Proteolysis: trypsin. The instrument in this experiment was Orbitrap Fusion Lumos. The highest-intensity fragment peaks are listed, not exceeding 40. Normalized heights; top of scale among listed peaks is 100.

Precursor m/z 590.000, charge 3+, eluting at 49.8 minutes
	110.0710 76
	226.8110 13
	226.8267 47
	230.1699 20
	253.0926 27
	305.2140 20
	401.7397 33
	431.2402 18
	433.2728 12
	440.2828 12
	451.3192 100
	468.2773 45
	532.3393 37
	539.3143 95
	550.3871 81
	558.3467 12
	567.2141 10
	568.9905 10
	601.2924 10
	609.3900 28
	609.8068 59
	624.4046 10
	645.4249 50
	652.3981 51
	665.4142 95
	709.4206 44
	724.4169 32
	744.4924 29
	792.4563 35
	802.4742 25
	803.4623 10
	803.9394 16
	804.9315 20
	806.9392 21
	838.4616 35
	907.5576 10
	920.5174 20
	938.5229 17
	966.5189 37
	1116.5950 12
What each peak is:
ion	m/z
y1	451.3192
y2	550.3871
y3	665.4142
y4	802.4742
y4 2+	401.7397
y7	1116.5950
b1	468.2773
b2	539.3143
b3	652.3981
b4	709.4206
b5	838.4616
b6	966.5189
b8 2+	609.8068
b8-NH3 2+	601.2924
a1	440.2828
a3	624.4046
a6	938.5229
int HD	253.0926
imm. H	110.0710
tag ion	305.2140
Candidate peptides:
- (tmtpro)-YAIGT(fo)QHDVK(tmtpro), 90%
Mods: a TMTpro tag on the N-terminus, formylation on T5 and a TMTpro tag on K10; Matched intensity: 66%; Cleavages seen: 9 of 9; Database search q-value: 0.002; Protein: Small ribosomal subunit protein bS1 (rpsA, Q6MP05); Protein positions: 481-490; Species: Bdellovibrio bacteriovorus